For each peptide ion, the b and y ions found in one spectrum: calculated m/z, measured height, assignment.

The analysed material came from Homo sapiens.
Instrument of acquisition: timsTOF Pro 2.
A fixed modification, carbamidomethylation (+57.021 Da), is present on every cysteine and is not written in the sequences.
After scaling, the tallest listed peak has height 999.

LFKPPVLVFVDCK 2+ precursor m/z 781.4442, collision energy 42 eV
peak(422.170, 497) y3
peak(486.307, 452) b4
peak(668.307, 487) y5
peak(682.429, 383) b6
peak(767.376, 273) y6
peak(880.460, 999) y7
peak(894.581, 114) b8
peak(979.528, 472) y8
peak(1076.581, 229) y9
peak(1173.634, 681) y10
peak(1301.729, 323) y11

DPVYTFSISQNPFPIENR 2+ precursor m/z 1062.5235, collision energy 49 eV
peak(213.087, 401) b2
peak(312.155, 373) b3
peak(418.204, 438) y3
peak(475.219, 311) b4
peak(531.289, 323) y4
peak(576.266, 446) b5
peak(628.341, 999) y5
peak(723.335, 78) b6
peak(775.410, 344) y6
peak(810.367, 237) b7
peak(872.462, 704) y7
peak(923.451, 282) b8
peak(986.505, 553) y8
peak(1010.483, 287) b9
peak(1114.564, 585) y9
peak(1201.596, 626) y10
peak(1252.584, 332) b11
peak(1314.680, 332) y11
peak(1401.712, 188) y12
peak(1649.828, 115) y14

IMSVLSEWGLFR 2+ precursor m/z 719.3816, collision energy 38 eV
peak(245.132, 635) b2
peak(332.164, 999) b3
peak(678.372, 744) y5
peak(760.391, 282) b7
peak(807.415, 337) y6
peak(894.447, 576) y7
peak(1007.531, 815) y8
peak(1106.599, 364) y9
peak(1193.631, 478) y10
peak(1324.672, 147) y11

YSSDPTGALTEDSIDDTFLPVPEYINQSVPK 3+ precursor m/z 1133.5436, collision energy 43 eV
peak(244.166, 650) y2
peak(343.234, 278) y3
peak(453.162, 350) b4
peak(550.214, 312) b5
peak(558.325, 288) y5
peak(587.809, 999) y10++
peak(651.262, 319) b6
peak(672.367, 337) y6
peak(685.869, 770) y12++
peak(708.284, 186) b7
peak(742.411, 315) y13++
peak(779.321, 281) b8
peak(785.452, 189) y7
peak(815.946, 247) y14++
peak(892.405, 711) b9
peak(923.983, 383) y16++
peak(948.515, 275) y8
peak(981.496, 297) y17++
peak(993.452, 272) b10
peak(1077.557, 250) y9
peak(1122.495, 544) b11
peak(1174.610, 693) y10
peak(1203.589, 235) y21++
peak(1237.522, 482) b12
peak(1273.679, 198) y11
peak(1324.554, 170) b13
peak(1370.731, 421) y12
peak(1425.208, 328) y26++
peak(1437.638, 121) b14
peak(1483.816, 136) y13

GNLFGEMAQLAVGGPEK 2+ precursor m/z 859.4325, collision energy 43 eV
peak(285.156, 658) b3
peak(373.208, 610) y3
peak(430.230, 466) y4
peak(432.224, 394) b4
peak(487.251, 643) y5
peak(489.246, 461) b5
peak(586.320, 322) y6
peak(657.357, 514) y7
peak(749.329, 562) b7
peak(770.441, 999) y8
peak(820.366, 322) b8
peak(898.499, 380) y9
peak(948.424, 259) b9
peak(969.536, 384) y10
peak(1100.577, 355) y11
peak(1229.620, 221) y12
peak(1231.614, 173) b12
peak(1286.641, 399) y13
peak(1288.635, 408) b13
peak(1433.709, 437) y14

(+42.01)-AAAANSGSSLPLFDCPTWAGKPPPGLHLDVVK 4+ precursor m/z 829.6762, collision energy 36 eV
peak(256.129, 531) b3
peak(327.166, 505) b4
peak(441.209, 999) b5
peak(528.241, 718) b6
peak(586.345, 372) y11++
peak(650.393, 786) y12++
peak(672.295, 675) b8
peak(678.904, 505) y13++
peak(714.422, 505) y14++
peak(759.327, 319) b9
peak(807.462, 500) y15++
peak(857.986, 494) y16++
peak(872.411, 478) b10
peak(906.512, 670) y17++
peak(977.578, 313) y9
peak(1044.041, 733) y19++
peak(1074.631, 542) y10
peak(1082.548, 425) b12
peak(1117.575, 792) y20++
peak(1171.683, 478) y11
peak(1222.643, 595) y22++